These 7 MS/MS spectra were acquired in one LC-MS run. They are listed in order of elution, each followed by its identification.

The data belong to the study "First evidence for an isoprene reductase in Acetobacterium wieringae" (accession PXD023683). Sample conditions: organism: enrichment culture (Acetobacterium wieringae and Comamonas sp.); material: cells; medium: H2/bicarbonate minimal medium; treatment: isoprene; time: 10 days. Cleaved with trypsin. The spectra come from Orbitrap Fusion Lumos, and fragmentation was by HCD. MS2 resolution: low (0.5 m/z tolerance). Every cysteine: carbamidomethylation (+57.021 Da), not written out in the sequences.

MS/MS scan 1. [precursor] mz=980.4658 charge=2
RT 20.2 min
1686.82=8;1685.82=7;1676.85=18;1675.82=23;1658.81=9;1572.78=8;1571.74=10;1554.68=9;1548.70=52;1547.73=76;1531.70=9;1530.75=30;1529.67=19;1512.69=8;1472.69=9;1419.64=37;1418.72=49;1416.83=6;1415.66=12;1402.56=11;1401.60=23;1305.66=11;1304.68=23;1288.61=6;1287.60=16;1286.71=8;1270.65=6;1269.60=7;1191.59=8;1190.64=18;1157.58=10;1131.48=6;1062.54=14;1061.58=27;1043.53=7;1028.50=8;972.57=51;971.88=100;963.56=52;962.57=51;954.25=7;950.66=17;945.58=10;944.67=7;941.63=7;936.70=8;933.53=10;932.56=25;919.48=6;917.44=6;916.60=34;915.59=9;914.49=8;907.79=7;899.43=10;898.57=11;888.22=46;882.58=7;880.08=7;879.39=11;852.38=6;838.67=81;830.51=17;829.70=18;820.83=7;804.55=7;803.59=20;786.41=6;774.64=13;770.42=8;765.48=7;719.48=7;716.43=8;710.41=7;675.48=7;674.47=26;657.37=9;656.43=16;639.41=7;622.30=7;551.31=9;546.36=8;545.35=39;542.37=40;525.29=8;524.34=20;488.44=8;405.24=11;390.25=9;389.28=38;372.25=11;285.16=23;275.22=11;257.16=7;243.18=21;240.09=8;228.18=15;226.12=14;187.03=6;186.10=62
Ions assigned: 275.22 is y2; 389.28 is y3; 488.44 is y4; 545.35 is y5; 674.47 is y6; 803.59 is y7; 932.56 is y8; 1061.58 is y9; 1190.64 is y10; 1304.68 is y11; 1418.72 is y12; 1547.73 is y13; 774.64 is y13^2; 1675.82 is y14; 838.67 is y14^2; 888.22 is y15^2; 186.10 is b2; 285.16 is b3; 542.37 is b5; 656.43 is b6; 770.42 is b7; 1028.50 is b9; 1157.58 is b10; 1415.66 is b12; 1472.69 is b13; 1571.74 is b14; 1685.82 is b15; 372.25 is y3-NH3; 914.49 is y8-H2O; 915.59 is y8-NH3; 1043.53 is y9-H2O; 1287.60 is y11-NH3; 1401.60 is y12-NH3; 1529.67 is y13-H2O; 1530.75 is y13-NH3; 765.48 is y13-H2O^2; 1658.81 is y14-NH3; 524.34 is b5-H2O; 639.41 is b6-NH3; 882.58 is b8-NH3; 1269.60 is b11-NH3; 1554.68 is b14-NH3; 1286.71 is b11 or y11-H2O; 971.88 is precursor-H2O^2; 390.25 is y3 iso1; 546.36 is y5 iso1; 675.48 is y6 iso1; 804.55 is y7 iso1; 933.53 is y8 iso1; 1062.54 is y9 iso1; 1191.59 is y10 iso1; 1270.65 is b11-NH3 iso1; 1288.61 is y11-NH3 iso1; 1305.66 is y11 iso1; 1402.56 is y12-NH3 iso1; 1416.83 is b12 iso1; 1419.64 is y12 iso1; 1531.70 is y13-NH3 iso1; 1548.70 is y13 iso1; 1572.78 is b14 iso1; 1676.85 is y14 iso1; 1686.82 is b15 iso1
Proposed sequence: ANVKENNEEEEEGVNKK (0.99)

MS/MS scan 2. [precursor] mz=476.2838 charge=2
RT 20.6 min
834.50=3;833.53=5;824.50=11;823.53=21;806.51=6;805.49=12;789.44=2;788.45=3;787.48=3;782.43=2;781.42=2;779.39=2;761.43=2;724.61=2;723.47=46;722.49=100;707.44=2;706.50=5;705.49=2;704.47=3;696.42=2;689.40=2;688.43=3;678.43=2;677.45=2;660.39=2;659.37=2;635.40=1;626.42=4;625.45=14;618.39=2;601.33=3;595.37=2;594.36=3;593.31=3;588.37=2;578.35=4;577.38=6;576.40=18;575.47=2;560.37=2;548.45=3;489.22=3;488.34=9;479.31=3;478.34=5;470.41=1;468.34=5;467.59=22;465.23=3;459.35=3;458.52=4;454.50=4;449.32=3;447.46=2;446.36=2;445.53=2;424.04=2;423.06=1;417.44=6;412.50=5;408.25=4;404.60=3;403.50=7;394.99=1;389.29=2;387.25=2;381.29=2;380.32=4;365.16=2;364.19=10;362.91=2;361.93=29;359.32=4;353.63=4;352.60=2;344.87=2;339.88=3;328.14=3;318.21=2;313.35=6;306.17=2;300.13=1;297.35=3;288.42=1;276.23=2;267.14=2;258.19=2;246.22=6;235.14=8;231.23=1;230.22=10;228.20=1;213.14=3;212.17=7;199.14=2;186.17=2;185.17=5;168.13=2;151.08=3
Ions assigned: 246.22 is y2; 359.32 is y3; 488.34 is y4; 625.45 is y5; 722.49 is y6; 361.93 is y6^2; 823.53 is y7; 230.22 is b2; 593.31 is b5; 706.50 is b6; 805.49 is b7; 704.47 is y6-H2O; 212.17 is b2-H2O; 576.40 is b5-NH3; 688.43 is b6-H2O; 787.48 is b7-H2O; 788.45 is b7-NH3; 467.59 is precursor-H2O^2; 489.22 is y4 iso1; 577.38 is b5-NH3 iso1; 626.42 is y5 iso1; 707.44 is b6 iso1; 723.47 is y6 iso1; 789.44 is b7-NH3 iso1; 824.50 is y7 iso1
Proposed sequence: KTPHEIVK (0.99)

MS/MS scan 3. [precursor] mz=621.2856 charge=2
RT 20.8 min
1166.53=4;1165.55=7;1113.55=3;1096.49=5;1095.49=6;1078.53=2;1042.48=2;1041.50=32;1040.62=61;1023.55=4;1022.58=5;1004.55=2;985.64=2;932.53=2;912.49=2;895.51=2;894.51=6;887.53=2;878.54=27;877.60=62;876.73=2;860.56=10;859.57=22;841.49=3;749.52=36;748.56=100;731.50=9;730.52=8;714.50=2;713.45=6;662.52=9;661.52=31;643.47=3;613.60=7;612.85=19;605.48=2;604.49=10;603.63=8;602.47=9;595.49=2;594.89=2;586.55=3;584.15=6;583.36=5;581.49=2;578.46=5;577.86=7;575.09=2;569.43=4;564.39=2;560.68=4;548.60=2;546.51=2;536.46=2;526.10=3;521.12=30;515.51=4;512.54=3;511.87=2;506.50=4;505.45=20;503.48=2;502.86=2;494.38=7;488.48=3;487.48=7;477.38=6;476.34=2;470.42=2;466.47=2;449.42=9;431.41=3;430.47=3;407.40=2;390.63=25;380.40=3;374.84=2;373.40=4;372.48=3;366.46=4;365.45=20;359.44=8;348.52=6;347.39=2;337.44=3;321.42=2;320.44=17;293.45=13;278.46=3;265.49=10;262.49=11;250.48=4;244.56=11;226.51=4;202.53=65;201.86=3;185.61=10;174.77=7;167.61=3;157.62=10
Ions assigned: 262.49 is y2; 505.45 is y4; 604.49 is y5; 661.52 is y6; 748.56 is y7; 877.60 is y8; 1040.62 is y9; 521.12 is y9^2; 365.45 is b3; 494.38 is b4; 581.49 is b5; 372.48 is y3-H2O; 373.40 is y3-NH3; 487.48 is y4-H2O; 586.55 is y5-H2O; 643.47 is y6-H2O; 730.52 is y7-H2O; 731.50 is y7-NH3; 859.57 is y8-H2O; 1022.58 is y9-H2O; 347.39 is b3-H2O; 476.34 is b4-H2O; 477.38 is b4-NH3; 564.39 is b5-NH3; 1078.53 is b10-NH3; 366.46 is b3 iso1; 506.50 is y4 iso1; 605.48 is y5 iso1; 662.52 is y6 iso1; 749.52 is y7 iso1; 878.54 is y8 iso1; 1041.50 is y9 iso1
Proposed sequence: SNYESGVDKDK (0.99)

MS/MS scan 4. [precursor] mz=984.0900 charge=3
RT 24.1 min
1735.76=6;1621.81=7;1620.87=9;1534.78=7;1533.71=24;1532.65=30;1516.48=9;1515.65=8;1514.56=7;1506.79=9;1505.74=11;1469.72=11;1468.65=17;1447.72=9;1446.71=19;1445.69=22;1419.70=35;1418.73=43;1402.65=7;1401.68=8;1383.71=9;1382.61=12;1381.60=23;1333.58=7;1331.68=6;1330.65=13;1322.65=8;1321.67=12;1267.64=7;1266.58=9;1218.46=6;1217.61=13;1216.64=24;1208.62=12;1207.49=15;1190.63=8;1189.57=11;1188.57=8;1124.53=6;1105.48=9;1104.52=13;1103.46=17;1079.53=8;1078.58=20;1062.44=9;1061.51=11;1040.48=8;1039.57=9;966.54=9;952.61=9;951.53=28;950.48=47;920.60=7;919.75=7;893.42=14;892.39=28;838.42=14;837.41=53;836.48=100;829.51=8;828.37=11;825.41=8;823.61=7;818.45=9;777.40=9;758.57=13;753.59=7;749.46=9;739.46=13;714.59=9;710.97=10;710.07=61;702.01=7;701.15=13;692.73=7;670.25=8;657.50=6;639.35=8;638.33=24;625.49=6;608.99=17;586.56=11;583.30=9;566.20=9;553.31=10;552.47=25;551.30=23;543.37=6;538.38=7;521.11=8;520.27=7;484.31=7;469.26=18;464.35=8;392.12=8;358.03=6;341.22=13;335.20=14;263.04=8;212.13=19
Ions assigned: 335.20 is y3; 464.35 is y4; 551.30 is y5; 638.33 is y6; 739.46 is y7; 836.48 is y8; 950.48 is y9; 1078.58 is y10; 1207.49 is y11; 1321.67 is y12; 1418.73 is y13; 710.07 is y13^2; 1505.74 is y14; 753.59 is y14^2; 1620.87 is y15; 263.04 is b2; 392.12 is b3; 520.27 is b4; 777.40 is b6; 892.39 is b7; 1103.46 is b9; 552.47 is b9^2; 608.99 is b10^2; 1330.65 is b11; 1445.69 is b12; 1532.65 is b13; 818.45 is y8-H2O; 1061.51 is y10-NH3; 1189.57 is y11-H2O; 1401.68 is y13-NH3; 1514.56 is b13-H2O; 1515.65 is b13-NH3; 1188.57 is a10; 639.35 is y6 iso1; 837.41 is y8 iso1; 893.42 is b7 iso1; 951.53 is y9 iso1; 1062.44 is y10-NH3 iso1; 1079.53 is y10 iso1; 1104.52 is b9 iso1; 1208.62 is y11 iso1; 1322.65 is y12 iso1; 1331.68 is b11 iso1; 1419.70 is y13 iso1; 1446.71 is b12 iso1; 1506.79 is y14 iso1; 1516.48 is b13-NH3 iso1; 1533.71 is b13 iso1; 1621.81 is y15 iso1
Proposed sequence: M(+15.99)DEQTRDPNLNDSPNEQNPTSSESTK (0.99)

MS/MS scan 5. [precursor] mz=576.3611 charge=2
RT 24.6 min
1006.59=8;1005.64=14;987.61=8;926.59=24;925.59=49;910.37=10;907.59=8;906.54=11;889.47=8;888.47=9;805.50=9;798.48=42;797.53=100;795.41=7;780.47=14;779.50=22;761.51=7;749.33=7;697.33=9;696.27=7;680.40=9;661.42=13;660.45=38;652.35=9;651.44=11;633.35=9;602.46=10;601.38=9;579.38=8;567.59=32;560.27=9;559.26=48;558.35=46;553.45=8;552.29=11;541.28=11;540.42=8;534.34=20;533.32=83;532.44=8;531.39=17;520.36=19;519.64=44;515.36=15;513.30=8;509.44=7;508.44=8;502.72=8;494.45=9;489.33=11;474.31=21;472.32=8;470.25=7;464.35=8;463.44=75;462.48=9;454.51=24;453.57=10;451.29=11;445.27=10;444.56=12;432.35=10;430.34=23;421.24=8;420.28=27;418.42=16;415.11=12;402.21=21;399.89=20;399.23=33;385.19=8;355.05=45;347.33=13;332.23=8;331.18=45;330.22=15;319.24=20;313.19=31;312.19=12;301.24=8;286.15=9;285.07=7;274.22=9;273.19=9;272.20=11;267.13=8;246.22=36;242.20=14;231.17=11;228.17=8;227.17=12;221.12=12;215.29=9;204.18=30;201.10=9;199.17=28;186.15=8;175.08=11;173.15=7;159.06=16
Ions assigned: 246.22 is y2; 347.33 is y3; 418.42 is y4; 531.39 is y5; 660.45 is y6; 331.18 is y6^2; 797.53 is y7; 399.23 is y7^2; 925.59 is y8; 463.44 is y8^2; 227.17 is b2; 805.50 is b7; 906.54 is b8; 1005.64 is b9; 330.22 is y3-NH3; 513.30 is y5-H2O; 779.50 is y7-H2O; 474.31 is b4-H2O; 987.61 is b9-H2O; 199.17 is a2; 567.59 is precursor-H2O^2; 532.44 is y5 iso1; 661.42 is y6 iso1; 798.48 is y7 iso1; 926.59 is y8 iso1; 1006.59 is b9 iso1
Proposed sequence: LLKHELATVK (0.99)

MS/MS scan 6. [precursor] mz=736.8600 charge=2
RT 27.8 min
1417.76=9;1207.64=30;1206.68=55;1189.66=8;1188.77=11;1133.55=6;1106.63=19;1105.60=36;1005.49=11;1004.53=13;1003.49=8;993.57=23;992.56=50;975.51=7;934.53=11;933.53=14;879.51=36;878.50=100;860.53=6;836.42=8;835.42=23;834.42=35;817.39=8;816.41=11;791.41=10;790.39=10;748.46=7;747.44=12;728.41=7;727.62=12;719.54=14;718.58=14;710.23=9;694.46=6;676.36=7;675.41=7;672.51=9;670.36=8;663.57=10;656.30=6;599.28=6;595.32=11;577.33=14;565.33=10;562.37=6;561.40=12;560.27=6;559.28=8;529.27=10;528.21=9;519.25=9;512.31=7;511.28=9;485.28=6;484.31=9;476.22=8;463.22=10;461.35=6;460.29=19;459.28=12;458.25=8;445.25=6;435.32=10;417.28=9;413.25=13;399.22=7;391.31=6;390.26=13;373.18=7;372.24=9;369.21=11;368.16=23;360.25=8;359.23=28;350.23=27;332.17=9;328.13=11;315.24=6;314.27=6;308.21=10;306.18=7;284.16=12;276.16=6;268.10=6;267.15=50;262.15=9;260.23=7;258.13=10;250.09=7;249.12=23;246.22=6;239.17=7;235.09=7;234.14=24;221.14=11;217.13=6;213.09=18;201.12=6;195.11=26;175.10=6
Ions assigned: 175.10 is y1; 565.33 is y4; 694.46 is y5; 878.50 is y7; 992.56 is y8; 1105.60 is y9; 1206.68 is y10; 672.51 is y11^2; 267.15 is b2; 368.16 is b3; 595.32 is b5; 390.26 is b7^2; 511.28 is b9^2; 435.32 is y3-NH3; 676.36 is y5-H2O; 860.53 is y7-H2O; 975.51 is y8-NH3; 249.12 is b2-H2O; 350.23 is b3-H2O; 463.22 is b4-H2O; 577.33 is b5-H2O; 675.41 is b6-NH3; 1003.49 is b9-H2O; 1004.53 is b9-NH3; 239.17 is a2; 879.51 is y7 iso1; 993.57 is y8 iso1; 1106.63 is y9 iso1; 1207.64 is y10 iso1
Proposed sequence: EHTLNPSEINYR (0.99)

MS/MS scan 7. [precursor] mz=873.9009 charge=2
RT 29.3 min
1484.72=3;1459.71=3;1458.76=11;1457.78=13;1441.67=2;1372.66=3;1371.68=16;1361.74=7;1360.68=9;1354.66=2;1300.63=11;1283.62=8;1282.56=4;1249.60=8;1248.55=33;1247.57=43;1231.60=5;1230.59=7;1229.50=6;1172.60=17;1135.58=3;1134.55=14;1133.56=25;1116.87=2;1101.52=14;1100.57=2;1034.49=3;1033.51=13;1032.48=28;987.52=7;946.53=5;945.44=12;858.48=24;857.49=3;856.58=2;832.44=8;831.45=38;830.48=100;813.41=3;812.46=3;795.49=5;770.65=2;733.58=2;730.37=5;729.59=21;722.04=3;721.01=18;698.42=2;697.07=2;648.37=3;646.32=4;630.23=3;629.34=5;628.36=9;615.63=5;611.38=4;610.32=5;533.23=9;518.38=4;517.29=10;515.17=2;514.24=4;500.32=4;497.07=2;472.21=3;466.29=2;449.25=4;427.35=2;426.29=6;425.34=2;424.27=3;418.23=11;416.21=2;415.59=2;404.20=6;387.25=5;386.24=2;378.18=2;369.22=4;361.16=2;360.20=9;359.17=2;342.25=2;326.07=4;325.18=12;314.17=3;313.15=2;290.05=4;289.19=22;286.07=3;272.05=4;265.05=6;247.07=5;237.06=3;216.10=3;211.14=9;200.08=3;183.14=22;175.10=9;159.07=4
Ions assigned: 175.10 is y1; 418.23 is y4; 517.29 is y5; 646.32 is y6; 830.48 is y8; 945.44 is y9; 1032.48 is y10; 1133.56 is y11; 1247.57 is y12; 1360.68 is y13; 729.59 is y14^2; 159.07 is b2; 387.25 is b4; 1101.52 is b11; 628.36 is y6-H2O; 812.46 is y8-H2O; 1229.50 is y12-H2O; 369.22 is b4-H2O; 698.42 is b7-NH3; 359.17 is a4; 472.21 is a5; 1457.78 is y14 or b15; 518.38 is y5 iso1; 831.45 is y8 iso1; 946.53 is y9 iso1; 1033.51 is y10 iso1; 1134.55 is y11 iso1; 1248.55 is y12 iso1; 1361.74 is y13 iso1
Proposed sequence: TGMPINTSDPSEVGADR (0.99)